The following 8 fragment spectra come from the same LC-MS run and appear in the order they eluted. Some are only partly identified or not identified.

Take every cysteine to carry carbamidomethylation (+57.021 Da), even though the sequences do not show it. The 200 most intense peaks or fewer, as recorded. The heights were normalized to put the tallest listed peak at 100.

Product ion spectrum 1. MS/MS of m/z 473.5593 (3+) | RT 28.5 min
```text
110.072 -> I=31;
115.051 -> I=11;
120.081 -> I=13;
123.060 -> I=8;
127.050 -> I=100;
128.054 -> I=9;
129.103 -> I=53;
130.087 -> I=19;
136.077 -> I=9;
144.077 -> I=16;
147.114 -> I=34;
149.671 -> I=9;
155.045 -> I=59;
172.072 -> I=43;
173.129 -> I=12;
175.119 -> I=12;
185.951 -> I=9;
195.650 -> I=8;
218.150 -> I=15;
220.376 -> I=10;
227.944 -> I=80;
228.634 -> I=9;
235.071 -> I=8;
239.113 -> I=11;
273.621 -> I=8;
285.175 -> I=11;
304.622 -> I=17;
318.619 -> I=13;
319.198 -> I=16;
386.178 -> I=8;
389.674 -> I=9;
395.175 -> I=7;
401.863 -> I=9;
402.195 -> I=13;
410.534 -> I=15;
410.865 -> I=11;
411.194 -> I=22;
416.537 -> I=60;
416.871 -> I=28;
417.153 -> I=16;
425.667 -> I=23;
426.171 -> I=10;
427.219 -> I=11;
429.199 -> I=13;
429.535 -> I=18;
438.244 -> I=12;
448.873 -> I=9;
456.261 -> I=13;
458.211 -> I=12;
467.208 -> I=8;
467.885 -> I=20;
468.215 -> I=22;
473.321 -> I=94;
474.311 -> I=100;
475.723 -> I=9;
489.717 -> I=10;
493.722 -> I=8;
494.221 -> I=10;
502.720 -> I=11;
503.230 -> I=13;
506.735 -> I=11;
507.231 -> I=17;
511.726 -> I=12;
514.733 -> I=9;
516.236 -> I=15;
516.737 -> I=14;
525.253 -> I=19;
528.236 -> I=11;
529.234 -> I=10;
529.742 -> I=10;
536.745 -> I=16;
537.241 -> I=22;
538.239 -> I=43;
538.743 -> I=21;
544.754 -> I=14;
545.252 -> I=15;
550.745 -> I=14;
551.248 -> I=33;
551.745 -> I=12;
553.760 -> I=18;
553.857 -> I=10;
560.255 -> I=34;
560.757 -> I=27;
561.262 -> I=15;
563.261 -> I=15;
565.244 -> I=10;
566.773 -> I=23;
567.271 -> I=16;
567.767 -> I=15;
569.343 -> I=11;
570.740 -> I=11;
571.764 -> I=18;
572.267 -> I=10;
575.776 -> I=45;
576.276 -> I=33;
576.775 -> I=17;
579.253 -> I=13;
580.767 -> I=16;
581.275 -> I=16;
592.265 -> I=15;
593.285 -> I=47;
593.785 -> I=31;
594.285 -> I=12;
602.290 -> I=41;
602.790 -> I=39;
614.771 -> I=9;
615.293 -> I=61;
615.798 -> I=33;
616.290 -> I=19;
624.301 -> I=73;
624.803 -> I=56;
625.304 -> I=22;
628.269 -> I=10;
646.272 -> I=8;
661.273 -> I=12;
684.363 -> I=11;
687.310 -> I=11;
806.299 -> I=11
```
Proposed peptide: GNPTVEVDLHTAK + a calcium ion in place of two protons (+37.947 Da) (site open)
ID confidence: fairly high, 90%
Measured neutral mass: 1417.656 Da
Annotation:
immonium H: 110.07
y1-H2O+: 129.10
y1-NH3+: 130.09
a2+: 144.08
y1+: 147.11
b2-NH3+: 155.05
b2+: 172.07
y2+: 218.15
y4++: 228.63
y5++: 285.18
y3+: 319.20
y11+++: 416.54
y11+++ isotope: 416.87
y4-H2O+: 438.24
y4+: 456.26
y8-NH3++: 467.21
precursor-NH3+++: 467.89
precursor-NH3+++ isotope: 468.22
y8++: 475.72
y9++: 525.25
b10++: 550.75
y10-H2O++: 566.77
y10-H2O++ isotope: 567.27
y5+: 569.34
y10++: 575.78
y10++ isotope: 576.28
y10++ 2nd isotope: 576.78
b11-H2O++: 592.27
y11-H2O++: 615.29
y11-H2O++ isotope: 615.80
y11++: 624.30
y11++ isotope: 624.80
y11++ 2nd isotope: 625.30
b12-NH3++: 628.27
y6+: 684.36

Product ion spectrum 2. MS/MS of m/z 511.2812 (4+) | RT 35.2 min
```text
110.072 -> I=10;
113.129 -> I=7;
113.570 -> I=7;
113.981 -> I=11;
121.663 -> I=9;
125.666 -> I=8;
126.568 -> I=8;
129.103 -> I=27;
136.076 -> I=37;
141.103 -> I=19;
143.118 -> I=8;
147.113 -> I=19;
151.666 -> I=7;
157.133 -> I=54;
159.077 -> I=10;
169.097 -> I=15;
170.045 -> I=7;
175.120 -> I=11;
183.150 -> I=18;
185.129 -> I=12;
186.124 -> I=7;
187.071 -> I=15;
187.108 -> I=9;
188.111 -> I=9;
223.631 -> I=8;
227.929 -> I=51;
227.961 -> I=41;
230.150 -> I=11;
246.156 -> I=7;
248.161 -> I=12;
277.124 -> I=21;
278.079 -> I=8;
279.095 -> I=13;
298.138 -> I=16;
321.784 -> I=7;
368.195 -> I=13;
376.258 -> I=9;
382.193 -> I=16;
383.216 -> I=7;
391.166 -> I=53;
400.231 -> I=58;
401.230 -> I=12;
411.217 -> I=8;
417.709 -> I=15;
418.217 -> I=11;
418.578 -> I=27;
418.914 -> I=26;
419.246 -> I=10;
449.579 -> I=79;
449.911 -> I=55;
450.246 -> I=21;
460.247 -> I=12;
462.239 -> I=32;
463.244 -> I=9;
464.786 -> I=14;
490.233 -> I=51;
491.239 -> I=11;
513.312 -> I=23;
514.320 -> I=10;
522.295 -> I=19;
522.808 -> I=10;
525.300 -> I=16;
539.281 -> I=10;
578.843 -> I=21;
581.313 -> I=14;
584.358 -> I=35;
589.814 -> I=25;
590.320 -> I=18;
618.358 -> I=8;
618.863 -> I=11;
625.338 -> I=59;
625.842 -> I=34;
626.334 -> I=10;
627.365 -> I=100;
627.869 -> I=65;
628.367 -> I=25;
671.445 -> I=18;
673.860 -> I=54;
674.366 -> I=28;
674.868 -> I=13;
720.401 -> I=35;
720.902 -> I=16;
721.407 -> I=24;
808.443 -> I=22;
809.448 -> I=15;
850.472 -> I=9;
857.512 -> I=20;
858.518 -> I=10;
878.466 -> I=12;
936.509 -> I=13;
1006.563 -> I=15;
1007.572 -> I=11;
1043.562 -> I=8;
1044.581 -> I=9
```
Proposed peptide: IM[Dioxidation]NVIGEPIDERGPIKTK
ID confidence: fairly high, 85%
Competing matches: something unlisted, very low, 15%
Theoretical neutral mass: 2041.0878 Da
Mass error: +3.9 ppm
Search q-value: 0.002
Measured neutral mass: 2041.096 Da
Annotation:
y1-H2O+: 129.10
y1+: 147.11
y2-H2O+: 230.15
y2+: 248.16
b2+: 277.12
y3+: 376.26
b3+: 391.17
y11+++: 418.58
y11+++ isotope: 418.91
y11+++ 2nd isotope: 419.25
a4+: 462.24
a4+ isotope: 463.24
y8++: 464.79
b4+: 490.23
b4+ isotope: 491.24
y9++: 522.30
y10++: 578.84
y11-H2O++: 618.36
y11-NH3++: 618.86
y11++: 627.37
y11++ isotope: 627.87
y11++ 2nd isotope: 628.37
y13++: 720.40
y13++ isotope: 720.90
y13++ 2nd isotope: 721.41

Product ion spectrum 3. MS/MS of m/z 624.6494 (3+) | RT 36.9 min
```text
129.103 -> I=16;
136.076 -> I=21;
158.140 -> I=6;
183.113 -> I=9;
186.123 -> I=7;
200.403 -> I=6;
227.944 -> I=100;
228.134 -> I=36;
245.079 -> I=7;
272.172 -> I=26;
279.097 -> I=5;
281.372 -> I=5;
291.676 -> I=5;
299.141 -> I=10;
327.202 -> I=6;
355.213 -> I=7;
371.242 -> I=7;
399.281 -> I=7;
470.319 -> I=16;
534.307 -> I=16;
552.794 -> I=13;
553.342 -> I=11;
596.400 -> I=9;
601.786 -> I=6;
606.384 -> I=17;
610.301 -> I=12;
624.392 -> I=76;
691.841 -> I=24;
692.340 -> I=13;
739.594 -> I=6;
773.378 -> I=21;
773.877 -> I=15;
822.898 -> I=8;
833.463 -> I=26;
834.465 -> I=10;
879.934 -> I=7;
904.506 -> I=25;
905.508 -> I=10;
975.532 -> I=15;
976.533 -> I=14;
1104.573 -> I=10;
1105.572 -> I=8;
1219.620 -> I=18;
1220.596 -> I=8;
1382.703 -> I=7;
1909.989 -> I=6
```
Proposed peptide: INVYYN[Deamidated]EAAGNKYVPR
ID confidence: high, 99%
Theoretical neutral mass: 1870.9214 Da
Mass error: +2.7 ppm
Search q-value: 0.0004
Measured neutral mass: 1870.926 Da
Annotation:
immonium Y: 136.08
y3++: 186.12
b2+: 228.13
int. N[Deamidated]E: 245.08
y2+: 272.17
int. YN[Deamidated]: 279.10
b3+: 327.20
y3+: 371.24
y4+: 534.31
y10++: 552.79
y11-NH3++: 601.79
y11++: 610.30
y12++: 691.84
y12++ isotope: 692.34
y13++: 773.38
y13++ isotope: 773.88
y14++: 822.90
y7+: 833.46
y7+ isotope: 834.47
y15++: 879.93
y8+: 904.51
y8+ isotope: 905.51
y9+: 975.53
y9+ isotope: 976.53
y10+: 1104.57
y10+ isotope: 1105.57
y11+: 1219.62

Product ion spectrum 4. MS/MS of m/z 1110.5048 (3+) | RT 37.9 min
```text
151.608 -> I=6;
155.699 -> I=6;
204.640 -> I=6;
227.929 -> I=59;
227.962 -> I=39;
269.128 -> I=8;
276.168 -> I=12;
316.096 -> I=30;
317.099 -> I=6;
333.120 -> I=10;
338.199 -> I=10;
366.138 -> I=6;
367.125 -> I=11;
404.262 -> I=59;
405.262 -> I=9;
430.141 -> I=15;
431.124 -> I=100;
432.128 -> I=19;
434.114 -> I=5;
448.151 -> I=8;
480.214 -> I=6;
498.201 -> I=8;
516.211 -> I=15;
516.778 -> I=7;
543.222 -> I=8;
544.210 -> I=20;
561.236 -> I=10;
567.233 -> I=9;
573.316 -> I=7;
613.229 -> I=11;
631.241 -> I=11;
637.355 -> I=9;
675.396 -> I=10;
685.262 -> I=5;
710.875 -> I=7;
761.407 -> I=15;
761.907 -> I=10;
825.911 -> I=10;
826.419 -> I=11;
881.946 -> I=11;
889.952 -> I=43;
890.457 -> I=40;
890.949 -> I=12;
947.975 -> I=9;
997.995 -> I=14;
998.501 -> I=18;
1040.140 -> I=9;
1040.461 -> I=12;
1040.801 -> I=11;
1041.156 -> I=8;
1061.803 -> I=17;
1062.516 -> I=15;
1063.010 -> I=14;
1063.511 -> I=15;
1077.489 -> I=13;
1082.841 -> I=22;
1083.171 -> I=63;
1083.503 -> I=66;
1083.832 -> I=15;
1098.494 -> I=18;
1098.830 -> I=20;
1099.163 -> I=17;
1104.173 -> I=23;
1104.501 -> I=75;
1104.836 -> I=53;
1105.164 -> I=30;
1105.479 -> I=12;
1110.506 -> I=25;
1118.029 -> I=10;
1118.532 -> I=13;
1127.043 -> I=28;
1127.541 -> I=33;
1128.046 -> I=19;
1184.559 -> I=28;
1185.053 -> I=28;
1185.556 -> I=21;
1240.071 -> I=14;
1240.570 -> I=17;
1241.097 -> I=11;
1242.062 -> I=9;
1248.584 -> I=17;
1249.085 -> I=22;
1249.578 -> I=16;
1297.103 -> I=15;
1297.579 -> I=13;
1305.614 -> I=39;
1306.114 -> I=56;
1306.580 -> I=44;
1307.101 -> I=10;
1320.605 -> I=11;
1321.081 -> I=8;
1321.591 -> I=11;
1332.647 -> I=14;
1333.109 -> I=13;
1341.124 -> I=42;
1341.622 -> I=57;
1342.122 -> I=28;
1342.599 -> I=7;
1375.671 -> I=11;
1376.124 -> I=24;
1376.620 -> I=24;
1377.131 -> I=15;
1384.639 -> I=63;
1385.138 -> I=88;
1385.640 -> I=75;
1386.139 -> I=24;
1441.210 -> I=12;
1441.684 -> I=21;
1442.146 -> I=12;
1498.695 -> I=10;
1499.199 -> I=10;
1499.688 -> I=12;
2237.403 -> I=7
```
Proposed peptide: QGM[Oxidation]DLSANQDEETDQETFQLEIDRDTRK with an M+1 precursor
ID confidence: high, 99%
Theoretical neutral mass: 3327.4797 Da
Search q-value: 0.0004
Measured neutral mass: 3328.493 Da (M+1 peak)
Annotation:
b3-CH4SO+: 269.13
b3-NH3+: 316.10
b3-NH3+ isotope: 317.10
b3+: 333.12
y5++: 338.20
y3+: 404.26
y3+ isotope: 405.26
b4-H2O+: 430.14
b4-NH3+: 431.12
b4-NH3+ isotope: 432.13
b4+: 448.15
y8++: 516.78
b5-H2O+: 543.22
b5-NH3+: 544.21
b5+: 561.24
y9++: 573.32
b6-NH3+: 631.24
y10++: 637.36
y5+: 675.40
y11++: 710.88
y12++: 761.41
y12++ isotope: 761.91
y14++: 889.95
y14++ isotope: 890.46
y16++: 998.00
y16++ isotope: 998.50
y17++: 1062.52
y17++ isotope: 1063.01
y17++ 2nd isotope: 1063.51
precursor-H2O+++: 1104.17
precursor-NH3+++: 1104.50
precursor-NH3+++ isotope: 1104.84
precursor-NH3+++ 2nd isotope: 1105.16
y18-H2O++: 1118.03
y18-H2O++ isotope: 1118.53
y18++: 1127.04
y18++ isotope: 1127.54
y18++ 2nd isotope: 1128.05
y19++: 1184.56
y19++ isotope: 1185.05
y19++ 2nd isotope: 1185.56
y20-NH3++: 1240.07
y20-NH3++ isotope: 1240.57
y20++: 1248.58
y20++ isotope: 1249.09
y20++ 2nd isotope: 1249.58
y21-NH3++: 1297.10
y21++: 1305.61
y21++ isotope: 1306.11
y22++: 1341.12
y22++ isotope: 1341.62
y22++ 2nd isotope: 1342.12
y23-NH3++: 1376.12
y23-NH3++ isotope: 1376.62
y23-NH3++ 2nd isotope: 1377.13
y23++: 1384.64
y23++ isotope: 1385.14
y23++ 2nd isotope: 1385.64
y23++ 3rd isotope: 1386.14
y25++: 1498.70
y25++ isotope: 1499.20
y25++ 2nd isotope: 1499.69

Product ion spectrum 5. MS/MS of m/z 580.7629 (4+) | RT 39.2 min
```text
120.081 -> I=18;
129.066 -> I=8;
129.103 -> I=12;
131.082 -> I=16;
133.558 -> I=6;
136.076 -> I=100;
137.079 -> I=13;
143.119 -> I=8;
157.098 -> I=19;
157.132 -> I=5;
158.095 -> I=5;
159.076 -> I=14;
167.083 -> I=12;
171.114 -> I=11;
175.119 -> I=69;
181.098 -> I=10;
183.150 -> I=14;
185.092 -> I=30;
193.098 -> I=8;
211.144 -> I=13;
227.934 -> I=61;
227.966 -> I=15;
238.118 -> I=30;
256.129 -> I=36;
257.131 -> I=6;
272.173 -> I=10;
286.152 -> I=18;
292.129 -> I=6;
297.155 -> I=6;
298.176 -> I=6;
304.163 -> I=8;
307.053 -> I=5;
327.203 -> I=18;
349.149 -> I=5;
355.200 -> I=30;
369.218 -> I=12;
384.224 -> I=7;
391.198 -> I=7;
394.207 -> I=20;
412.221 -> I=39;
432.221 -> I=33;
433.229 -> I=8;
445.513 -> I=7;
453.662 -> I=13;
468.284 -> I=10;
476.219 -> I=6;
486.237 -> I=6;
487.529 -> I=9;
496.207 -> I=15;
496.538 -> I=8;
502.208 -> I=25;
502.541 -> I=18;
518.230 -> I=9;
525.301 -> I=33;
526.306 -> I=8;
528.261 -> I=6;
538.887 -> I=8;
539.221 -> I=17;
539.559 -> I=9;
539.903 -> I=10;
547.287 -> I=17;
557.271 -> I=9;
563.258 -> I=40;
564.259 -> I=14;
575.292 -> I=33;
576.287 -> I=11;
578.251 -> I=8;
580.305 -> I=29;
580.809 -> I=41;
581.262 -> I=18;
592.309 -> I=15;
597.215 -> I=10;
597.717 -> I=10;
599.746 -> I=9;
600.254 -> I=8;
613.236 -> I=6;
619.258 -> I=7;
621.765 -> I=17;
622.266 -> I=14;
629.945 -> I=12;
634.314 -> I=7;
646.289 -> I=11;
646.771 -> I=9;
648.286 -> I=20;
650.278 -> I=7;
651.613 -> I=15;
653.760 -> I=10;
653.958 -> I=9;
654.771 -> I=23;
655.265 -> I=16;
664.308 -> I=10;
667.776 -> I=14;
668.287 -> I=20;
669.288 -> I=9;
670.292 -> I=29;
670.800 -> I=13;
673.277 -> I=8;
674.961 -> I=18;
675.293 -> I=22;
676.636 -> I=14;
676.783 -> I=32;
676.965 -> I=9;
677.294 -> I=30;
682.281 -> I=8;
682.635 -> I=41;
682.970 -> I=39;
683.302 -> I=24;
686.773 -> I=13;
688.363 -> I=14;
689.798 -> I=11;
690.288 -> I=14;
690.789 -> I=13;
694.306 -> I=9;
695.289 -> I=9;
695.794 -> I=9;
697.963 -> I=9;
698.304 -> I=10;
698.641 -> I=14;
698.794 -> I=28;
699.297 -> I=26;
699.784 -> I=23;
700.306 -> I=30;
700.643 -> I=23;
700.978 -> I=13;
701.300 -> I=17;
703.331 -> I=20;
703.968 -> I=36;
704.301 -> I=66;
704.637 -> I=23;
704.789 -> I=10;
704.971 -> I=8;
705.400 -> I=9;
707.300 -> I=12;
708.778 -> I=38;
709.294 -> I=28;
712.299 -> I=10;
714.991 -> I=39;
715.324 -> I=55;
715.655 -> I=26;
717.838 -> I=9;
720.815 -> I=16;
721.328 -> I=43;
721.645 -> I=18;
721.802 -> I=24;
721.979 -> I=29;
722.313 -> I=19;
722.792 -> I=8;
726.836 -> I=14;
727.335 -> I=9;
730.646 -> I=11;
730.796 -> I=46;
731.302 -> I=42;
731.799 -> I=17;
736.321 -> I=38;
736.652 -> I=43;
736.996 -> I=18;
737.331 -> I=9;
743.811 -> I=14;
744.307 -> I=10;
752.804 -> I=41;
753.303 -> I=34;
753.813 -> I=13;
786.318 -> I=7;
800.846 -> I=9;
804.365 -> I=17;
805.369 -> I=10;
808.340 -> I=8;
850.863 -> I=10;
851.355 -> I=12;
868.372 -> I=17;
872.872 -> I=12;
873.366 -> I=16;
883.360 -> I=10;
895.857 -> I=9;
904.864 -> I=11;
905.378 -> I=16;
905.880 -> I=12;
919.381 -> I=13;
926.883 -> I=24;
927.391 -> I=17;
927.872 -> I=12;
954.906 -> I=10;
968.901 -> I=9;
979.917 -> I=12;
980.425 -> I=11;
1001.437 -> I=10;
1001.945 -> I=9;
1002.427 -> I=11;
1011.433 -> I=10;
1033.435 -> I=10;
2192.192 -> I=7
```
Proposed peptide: IPSAVGYQPTLATDM[Oxidation]GTMQER with a calcium ion in place of two protons (+37.947 Da); the site is not settled
ID confidence: fairly high, 90%
Measured neutral mass: 2319.022 Da
Annotation:
immonium Y: 136.08
immonium Y isotope: 137.08
y1-NH3+: 158.10
y1+: 175.12
a2+: 183.15
b2+: 211.14
int. PSA-H2O: 238.12
int. PSA: 256.13
int. PSA isotope: 257.13
y2-H2O+: 286.15
b3+: 298.18
y2+: 304.16
int. GYQ: 349.15
int. PSAV: 355.20
b4+: 369.22
int. AVGY: 391.20
int. PSAVG: 412.22
y3+: 432.22
b5+: 468.28
b6+: 525.30
b6+ isotope: 526.31
y4+: 563.26
y4+ isotope: 564.26
y10++: 597.22
y10++ isotope: 597.72
y5-H2O+: 646.29
y11++: 653.76
y5+: 664.31
b7+: 688.36
y12-H2O++: 695.29
y12-H2O++ isotope: 695.79
y6-H2O+: 703.33
y6-NH3+: 704.30
y6+: 721.33
y13-H2O++: 743.81
y13-H2O++ isotope: 744.31
y13++: 752.80
y13++ isotope: 753.30
y7-CH4SO+: 804.37
y7-CH4SO+ isotope: 805.37
y14-NH3++: 808.34
y7-NH3+: 851.36
y7+: 868.37
y16++: 926.88
y16++ isotope: 927.39

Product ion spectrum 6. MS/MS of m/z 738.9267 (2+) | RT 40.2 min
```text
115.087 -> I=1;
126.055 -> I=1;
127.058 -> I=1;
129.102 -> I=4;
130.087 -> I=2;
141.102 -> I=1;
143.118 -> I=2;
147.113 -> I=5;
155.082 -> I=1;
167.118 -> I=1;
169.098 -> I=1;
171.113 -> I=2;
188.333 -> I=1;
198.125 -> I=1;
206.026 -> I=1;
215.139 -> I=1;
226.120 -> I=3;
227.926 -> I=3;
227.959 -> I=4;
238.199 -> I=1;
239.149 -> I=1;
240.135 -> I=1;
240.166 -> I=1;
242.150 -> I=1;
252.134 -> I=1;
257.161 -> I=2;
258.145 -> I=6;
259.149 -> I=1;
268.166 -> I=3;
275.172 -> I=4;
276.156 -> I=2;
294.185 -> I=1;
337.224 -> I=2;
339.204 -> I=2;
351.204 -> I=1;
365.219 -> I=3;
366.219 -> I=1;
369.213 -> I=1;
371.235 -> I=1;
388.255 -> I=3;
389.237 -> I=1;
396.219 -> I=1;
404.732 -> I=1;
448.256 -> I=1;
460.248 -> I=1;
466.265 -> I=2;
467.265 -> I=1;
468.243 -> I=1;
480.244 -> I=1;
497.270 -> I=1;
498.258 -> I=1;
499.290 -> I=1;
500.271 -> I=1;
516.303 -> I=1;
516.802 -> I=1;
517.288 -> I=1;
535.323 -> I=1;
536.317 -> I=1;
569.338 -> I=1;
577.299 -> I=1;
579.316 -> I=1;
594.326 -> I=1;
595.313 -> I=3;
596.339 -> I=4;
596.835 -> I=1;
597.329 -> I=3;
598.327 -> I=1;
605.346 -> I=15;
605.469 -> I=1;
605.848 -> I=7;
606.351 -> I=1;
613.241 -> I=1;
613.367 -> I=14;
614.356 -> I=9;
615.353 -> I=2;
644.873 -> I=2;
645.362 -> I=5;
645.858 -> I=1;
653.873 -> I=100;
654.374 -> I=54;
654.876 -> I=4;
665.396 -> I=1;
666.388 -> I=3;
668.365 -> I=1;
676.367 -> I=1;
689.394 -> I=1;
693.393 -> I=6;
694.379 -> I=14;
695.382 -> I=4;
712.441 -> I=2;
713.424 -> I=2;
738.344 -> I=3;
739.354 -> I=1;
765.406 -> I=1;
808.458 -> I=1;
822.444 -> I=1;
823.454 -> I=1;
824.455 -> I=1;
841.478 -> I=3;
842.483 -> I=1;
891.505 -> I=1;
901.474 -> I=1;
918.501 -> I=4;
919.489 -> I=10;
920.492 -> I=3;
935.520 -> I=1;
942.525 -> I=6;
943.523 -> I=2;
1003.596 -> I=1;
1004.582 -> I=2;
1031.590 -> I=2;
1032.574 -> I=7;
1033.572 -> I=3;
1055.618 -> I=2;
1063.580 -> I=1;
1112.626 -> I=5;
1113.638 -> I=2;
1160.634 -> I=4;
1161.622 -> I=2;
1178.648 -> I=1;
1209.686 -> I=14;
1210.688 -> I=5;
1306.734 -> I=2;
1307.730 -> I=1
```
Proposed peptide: VAPPGLTQ[Deamidated]VPQIQK
ID confidence: low, 60%
Competing matches: VAPPGLTQVPQ[Deamidated]IQK, very low, 35%
Positional isomers that this scan does not fully resolve.
Measured neutral mass: 1475.839 Da
Annotation for the leading candidate:
y1-H2O+: 129.10
y1-NH3+: 130.09
int. AP-CO: 141.10
a2+: 143.12
y1+: 147.11
int. PG: 155.08
int. AP: 169.10
b2+: 171.11
int. PQ-CO: 198.13
int. LT: 215.14
int. PQ: 226.12
int. QI: 242.15
int. PPG: 252.13
y2-H2O+: 257.16
y2-NH3+: 258.15
y2-NH3+ isotope: 259.15
b3+: 268.17
y2+: 275.17
a4+: 337.22
int. PQI: 339.20
b4+: 365.22
b4+ isotope: 366.22
int. PGLT: 369.21
y3+: 388.26
int. PPGLT: 466.27
int. PQIQ: 467.27
int. PGLTQ[Deamidated]: 498.26
y4-NH3+: 499.29
b6+: 535.32
int. PPGLTQ[Deamidated]: 595.31
y5-NH3+: 596.34
int. PGLTQ[Deamidated]V: 597.33
int. PGLTQ[Deamidated]V isotope: 598.33
y11++: 605.35
y11++ isotope: 605.85
y11++ 2nd isotope: 606.35
y5+: 613.37
y12-H2O++: 644.87
y12-NH3++: 645.36
y12-NH3++ isotope: 645.86
y12++: 653.87
y12++ isotope: 654.37
y12++ 2nd isotope: 654.88
y13++: 689.39
y6+: 712.44
y7-NH3+: 824.46
y7+: 841.48
y7+ isotope: 842.48
y8+: 942.53
y8+ isotope: 943.52
y9+: 1055.62
y10+: 1112.63
y10+ isotope: 1113.64
y11+: 1209.69
y11+ isotope: 1210.69
y12+: 1306.73
y12+ isotope: 1307.73

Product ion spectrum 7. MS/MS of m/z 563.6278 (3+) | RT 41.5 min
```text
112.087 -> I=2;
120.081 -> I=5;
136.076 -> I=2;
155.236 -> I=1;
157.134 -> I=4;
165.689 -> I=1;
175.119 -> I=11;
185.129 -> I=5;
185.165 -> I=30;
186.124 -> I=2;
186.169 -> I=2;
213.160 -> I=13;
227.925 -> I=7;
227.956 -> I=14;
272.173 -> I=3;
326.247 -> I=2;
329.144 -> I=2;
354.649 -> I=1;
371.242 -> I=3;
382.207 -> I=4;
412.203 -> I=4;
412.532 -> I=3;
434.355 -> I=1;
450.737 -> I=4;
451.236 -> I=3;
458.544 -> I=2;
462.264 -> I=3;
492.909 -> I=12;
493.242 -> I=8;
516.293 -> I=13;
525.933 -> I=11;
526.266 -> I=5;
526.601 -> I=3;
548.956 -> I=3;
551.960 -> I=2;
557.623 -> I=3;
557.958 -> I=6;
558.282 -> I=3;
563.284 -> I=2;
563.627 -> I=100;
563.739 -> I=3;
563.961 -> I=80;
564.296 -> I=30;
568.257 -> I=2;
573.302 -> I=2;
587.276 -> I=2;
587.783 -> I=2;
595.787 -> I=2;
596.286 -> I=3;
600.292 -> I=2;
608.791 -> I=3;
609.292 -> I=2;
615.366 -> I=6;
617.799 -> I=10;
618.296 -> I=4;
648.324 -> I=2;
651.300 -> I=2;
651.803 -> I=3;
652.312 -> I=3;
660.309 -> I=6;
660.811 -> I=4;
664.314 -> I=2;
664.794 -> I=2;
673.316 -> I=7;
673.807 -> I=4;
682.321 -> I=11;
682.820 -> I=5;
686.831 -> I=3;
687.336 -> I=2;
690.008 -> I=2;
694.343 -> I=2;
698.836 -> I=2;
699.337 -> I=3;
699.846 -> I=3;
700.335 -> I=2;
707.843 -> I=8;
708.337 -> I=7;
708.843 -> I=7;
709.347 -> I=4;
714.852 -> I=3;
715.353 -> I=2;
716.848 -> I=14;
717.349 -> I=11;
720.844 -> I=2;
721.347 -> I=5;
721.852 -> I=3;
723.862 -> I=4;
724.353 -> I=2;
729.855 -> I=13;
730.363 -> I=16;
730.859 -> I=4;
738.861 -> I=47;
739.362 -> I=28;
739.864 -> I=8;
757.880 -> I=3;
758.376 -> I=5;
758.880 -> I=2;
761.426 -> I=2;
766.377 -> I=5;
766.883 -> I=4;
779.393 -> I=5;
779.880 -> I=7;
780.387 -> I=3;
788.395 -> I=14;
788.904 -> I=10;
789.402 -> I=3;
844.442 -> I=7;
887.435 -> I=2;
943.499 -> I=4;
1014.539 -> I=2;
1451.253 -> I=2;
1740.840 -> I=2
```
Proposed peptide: unassigned
Measured neutral mass: 1687.862 Da

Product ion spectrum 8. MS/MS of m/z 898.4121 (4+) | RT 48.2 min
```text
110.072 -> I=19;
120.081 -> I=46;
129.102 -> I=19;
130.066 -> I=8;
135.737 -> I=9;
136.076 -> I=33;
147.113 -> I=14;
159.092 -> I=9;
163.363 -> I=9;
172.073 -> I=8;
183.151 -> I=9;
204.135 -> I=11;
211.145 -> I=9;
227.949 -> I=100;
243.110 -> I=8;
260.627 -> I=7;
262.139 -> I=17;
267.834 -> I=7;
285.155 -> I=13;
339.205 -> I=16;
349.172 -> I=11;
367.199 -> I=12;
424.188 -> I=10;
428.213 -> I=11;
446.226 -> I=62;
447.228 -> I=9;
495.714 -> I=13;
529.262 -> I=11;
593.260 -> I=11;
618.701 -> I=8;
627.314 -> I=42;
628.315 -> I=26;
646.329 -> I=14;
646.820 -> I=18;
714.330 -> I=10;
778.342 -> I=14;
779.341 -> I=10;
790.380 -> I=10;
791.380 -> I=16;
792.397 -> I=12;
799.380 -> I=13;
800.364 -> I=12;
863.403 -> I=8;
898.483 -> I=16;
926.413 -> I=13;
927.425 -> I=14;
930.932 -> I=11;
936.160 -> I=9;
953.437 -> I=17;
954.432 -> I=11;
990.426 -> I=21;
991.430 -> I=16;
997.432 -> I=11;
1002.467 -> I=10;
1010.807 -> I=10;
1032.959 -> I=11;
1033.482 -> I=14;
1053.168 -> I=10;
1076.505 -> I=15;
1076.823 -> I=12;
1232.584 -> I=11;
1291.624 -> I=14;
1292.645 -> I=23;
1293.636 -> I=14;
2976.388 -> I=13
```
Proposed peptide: DEDKDKIGTVEYFGM[Oxidation]GGYAGFPLQ[Deamidated]YYPYYGK with an M+2 precursor
ID confidence: medium, 65%
Competing matches: DEDKDKIGTVEYFGM[Oxidation]GGYAGFPLQYYPYYGK with an M+3 precursor, very low, 20%
The extra dalton could be deamidation or an isotope peak.
Measured neutral mass: 3589.619 Da (M+2 peak)
Annotation for the leading candidate:
immonium F: 120.08
y1-H2O+: 129.10
immonium Y: 136.08
y1+: 147.11
y2+: 204.14
y3+: 367.20
int. YYP: 424.19
y5+: 627.31
y5+ isotope: 628.32
y10++: 646.82
y6+: 790.38
y6+ isotope: 791.38
b14++: 799.38
y7+: 953.44
y7+ isotope: 954.43
b9+: 1002.47
y10+: 1292.65

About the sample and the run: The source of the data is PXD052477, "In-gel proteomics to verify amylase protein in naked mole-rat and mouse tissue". The study covers Mus musculus and Heterocephalus glaber. Recorded for this sample: extract: in-gel tryptic digest. Cleavage enzyme: trypsin. The instrument was Orbitrap Exploris 480, and the fragmentation method was HCD.